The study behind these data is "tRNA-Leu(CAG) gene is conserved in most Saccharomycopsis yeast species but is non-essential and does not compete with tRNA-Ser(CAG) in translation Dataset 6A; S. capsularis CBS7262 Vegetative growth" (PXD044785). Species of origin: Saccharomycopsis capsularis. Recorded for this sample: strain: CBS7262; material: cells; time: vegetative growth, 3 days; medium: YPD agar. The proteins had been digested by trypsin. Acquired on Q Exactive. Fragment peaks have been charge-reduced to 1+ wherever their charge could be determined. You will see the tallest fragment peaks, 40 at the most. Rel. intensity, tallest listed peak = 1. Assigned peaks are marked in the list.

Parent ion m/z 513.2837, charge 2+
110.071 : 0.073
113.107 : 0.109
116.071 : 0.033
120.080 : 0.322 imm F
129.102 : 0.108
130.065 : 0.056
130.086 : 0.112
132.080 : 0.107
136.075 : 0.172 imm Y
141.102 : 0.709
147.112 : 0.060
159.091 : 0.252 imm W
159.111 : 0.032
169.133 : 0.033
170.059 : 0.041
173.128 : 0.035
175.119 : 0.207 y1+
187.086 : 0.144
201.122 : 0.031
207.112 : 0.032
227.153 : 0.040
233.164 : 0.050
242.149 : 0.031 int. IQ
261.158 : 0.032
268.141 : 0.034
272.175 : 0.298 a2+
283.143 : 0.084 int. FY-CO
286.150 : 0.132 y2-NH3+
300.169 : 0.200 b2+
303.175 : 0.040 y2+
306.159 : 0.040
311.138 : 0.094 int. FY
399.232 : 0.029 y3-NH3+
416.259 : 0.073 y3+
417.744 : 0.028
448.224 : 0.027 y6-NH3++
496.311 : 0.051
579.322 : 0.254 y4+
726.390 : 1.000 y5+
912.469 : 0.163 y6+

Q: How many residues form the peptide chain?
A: The peptide has 7 residues.

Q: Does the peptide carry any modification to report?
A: Nope.

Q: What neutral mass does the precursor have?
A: The m/z less the proton mass (1.00728), all multiplied by 2, is 1024.553 Da.

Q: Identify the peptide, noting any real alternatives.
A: IWFYIQR
Posterior probability: 0.99
Next best: none found

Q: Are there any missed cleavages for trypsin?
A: The peptide contains none.

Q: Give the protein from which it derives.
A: Proteasome regulatory particle lid subunit (DASC09_028300, A0AAV5QLU2, Saccharomycopsis crataegensis), residues 145 to 151.

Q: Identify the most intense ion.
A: The ion y5+ accounts for m/z 726.390: the last 5 residues (FYIQR), charge 1+.

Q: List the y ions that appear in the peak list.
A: y1, y2, y3, y4, y5 and y6.